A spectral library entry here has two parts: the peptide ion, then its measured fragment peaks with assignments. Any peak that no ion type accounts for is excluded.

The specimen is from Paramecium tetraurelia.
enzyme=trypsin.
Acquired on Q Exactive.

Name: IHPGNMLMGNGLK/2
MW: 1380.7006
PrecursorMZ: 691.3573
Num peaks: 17
104.054 2 immonium M
110.072 33 immonium H
129.103 25 y1-H2O
147.114 7 y1
223.151 23 a2
269.124 6 internal PGN
400.167 2 internal PGNM
488.283 10 y5
513.246 4 internal PGNML
566.285 5 y11++
619.325 13 y6
644.290 2 internal PGNMLM
732.404 3 y7
846.413 12 y8-NH3
977.487 3 y9
1034.509 7 y10
1131.562 100 y11
Conf.: confident, 99%

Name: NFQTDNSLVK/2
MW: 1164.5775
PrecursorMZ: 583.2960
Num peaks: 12
120.082 57 immonium F
129.102 100 y1-H2O
147.112 38 y1
234.123 93 a2
390.178 11 b3
443.736 11 y8-H2O++
446.297 8 y4
560.337 16 y5
776.414 57 y7
886.463 13 y8-H2O
887.451 38 y8-NH3
904.473 33 y8
Conf.: confident, 99%

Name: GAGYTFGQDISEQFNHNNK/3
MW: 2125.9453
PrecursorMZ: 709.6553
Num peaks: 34
101.072 31 a2
120.082 18 immonium F
136.076 100 immonium Y
147.114 11 y1
201.124 8 internal IS
249.124 12 internal TF
261.154 8 y2
301.115 25 internal GQD
333.157 6 internal FGQ
375.200 16 y3
448.184 16 internal FGQD
450.196 6 b5
512.261 14 y4
579.253 8 b6-H2O
609.272 7 y5-NH3
615.795 13 y10++
626.308 13 y5
673.312 13 y11++
728.824 11 y12-NH3++
756.340 8 y6-NH3
757.334 17 y13-NH3++
765.851 53 y13++
773.373 22 y6
839.383 40 y14++
879.369 8 b9-H2O
881.391 6 y15-NH3++
884.401 15 y7-NH3
889.908 40 y15++
901.425 14 y7
1030.467 21 y8
1100.475 22 y9-NH3
1117.500 74 y9
1230.591 18 y10
1345.620 21 y11
Conf.: confident, 99%

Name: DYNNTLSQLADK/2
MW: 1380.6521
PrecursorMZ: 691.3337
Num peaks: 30
101.072 2 immonium Q
129.102 19 y1-H2O
136.076 22 immonium Y
147.113 14 y1
215.138 2 internal TL
216.098 10 internal NT
229.095 9 internal NN
244.129 4 y2-H2O
251.101 100 a2
261.089 2 b2-H2O
262.140 18 y2
278.114 3 internal YN
279.097 13 b2
333.177 19 y3
375.130 4 b3-H2O
393.137 5 b3
400.219 2 internal SQLA
429.240 6 y4-NH3
446.263 18 y4
557.296 7 y5-NH3
574.319 8 y5
590.219 5 b5-H2O
661.352 47 y6
774.432 34 y7
857.466 3 y8-H2O
875.482 24 y8
972.496 9 y9-NH3
989.527 16 y9
1086.547 13 y10-NH3
1103.566 14 y10
Conf.: confident, 99%

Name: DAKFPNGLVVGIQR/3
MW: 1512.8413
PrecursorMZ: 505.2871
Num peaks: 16
101.072 3 immonium Q
120.082 20 immonium F
159.076 5 a2
175.120 25 y1
269.126 11 internal PNG
286.152 10 y2-NH3
365.682 3 b7++
416.264 9 y3
462.234 10 b4
473.284 86 y4
572.352 100 y5
671.420 66 y6
712.333 12 b7-H2O
730.349 22 b7
826.409 10 b8-NH3
843.432 21 b8
Conf.: confident, 99%